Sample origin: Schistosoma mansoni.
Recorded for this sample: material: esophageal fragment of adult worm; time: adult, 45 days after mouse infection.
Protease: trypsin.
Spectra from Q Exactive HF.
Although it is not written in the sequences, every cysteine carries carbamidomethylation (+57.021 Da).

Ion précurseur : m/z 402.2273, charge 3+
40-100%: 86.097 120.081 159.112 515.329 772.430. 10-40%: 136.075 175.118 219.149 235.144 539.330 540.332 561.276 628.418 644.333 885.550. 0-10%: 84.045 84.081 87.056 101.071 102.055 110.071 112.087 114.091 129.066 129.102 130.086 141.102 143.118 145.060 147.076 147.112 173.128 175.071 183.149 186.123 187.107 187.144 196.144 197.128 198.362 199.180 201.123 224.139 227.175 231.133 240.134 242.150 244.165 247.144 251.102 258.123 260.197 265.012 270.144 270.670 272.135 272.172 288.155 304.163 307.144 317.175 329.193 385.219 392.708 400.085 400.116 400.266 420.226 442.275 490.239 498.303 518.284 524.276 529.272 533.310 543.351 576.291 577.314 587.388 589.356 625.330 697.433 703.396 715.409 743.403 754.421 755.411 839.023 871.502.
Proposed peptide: SVFVGSIDRPK
P(correct): 99%
Could also be: none
Chemical formula: C54H89N15O16
Theoretical neutral mass: 1203.6612 Da
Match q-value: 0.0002
Protein match: Hemicentin-1 (A0A5K4FDL1)
Location: 272-282
Order taken from the database: S1-V2, S6-D8
Marked peaks: 147.112 is y1 | 244.165 is y2 | 400.266 is y3 | 715.409 is y6 | 772.430 is y7 | 871.502 is y8 | 187.107 is b2 | 129.102 is y1-H2O | 130.086 is y1-NH3 | 754.421 is y7-H2O | 159.112 is a2 | 304.163 is internal-FVG | 385.219 is internal-IDR | 84.081 is K-NH3 immonium | 86.097 is L/I immonium | 112.087 is R-NH3 immonium | 120.081 is F immonium